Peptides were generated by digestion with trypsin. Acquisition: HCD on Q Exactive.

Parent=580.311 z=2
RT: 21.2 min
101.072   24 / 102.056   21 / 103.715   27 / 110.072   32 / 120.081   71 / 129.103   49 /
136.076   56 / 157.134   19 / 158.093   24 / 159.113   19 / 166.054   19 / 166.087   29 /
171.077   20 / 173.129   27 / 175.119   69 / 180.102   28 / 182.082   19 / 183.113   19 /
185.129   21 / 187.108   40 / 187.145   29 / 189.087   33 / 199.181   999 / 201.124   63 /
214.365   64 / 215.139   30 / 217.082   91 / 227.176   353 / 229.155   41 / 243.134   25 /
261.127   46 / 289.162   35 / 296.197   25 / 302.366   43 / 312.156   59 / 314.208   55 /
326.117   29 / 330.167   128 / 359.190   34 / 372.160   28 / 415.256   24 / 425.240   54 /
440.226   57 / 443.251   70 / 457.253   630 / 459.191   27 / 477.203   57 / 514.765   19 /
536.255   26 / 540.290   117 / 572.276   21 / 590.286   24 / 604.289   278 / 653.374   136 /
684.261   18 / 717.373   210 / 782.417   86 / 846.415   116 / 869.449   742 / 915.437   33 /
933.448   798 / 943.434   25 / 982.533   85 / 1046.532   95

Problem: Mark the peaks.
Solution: y1 +R (175.12), y2 +N (289.16), y4 +PA (457.25), y5 +M[Oxidation] (604.29), y6 +L (717.37), y6^2 (359.19), y7 +Q[Deamidated] (846.42), y8 +S (933.45), y9 +L (1046.53), b2 +IL (227.18), b3 +S (314.21), b4 +Q[Deamidated] (443.25), y1-NH3 (158.09), y4-NH3 (440.23), y5-CH4SO (540.29), y6-CH4SO (653.37), y8-CH4SO (869.45), y8-H2O (915.44), y9-CH4SO (982.53), y9-H2O^2 (514.77), b3-H2O (296.20), b4-H2O (425.24), b7-H2O (782.42), a2 (199.18), a4 (415.26), int. LS-CO (173.13), int. LS-H2O (183.11), int. SQ[Deamidated]-CO (189.09), int. LS (201.12), int. Q[Deamidated]L-CO (215.14), int. SQ[Deamidated] (217.08), int. Q[Deamidated]L (243.13), int. LM[Oxidation] (261.13), int. LSQ[Deamidated]-H2O (312.16), int. LSQ[Deamidated] (330.17), int. SQ[Deamidated]LM[Oxidation] (477.20)

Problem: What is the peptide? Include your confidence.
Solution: ILSQ[Deamidated]LM[Oxidation]PANR
Posterior probability: 99%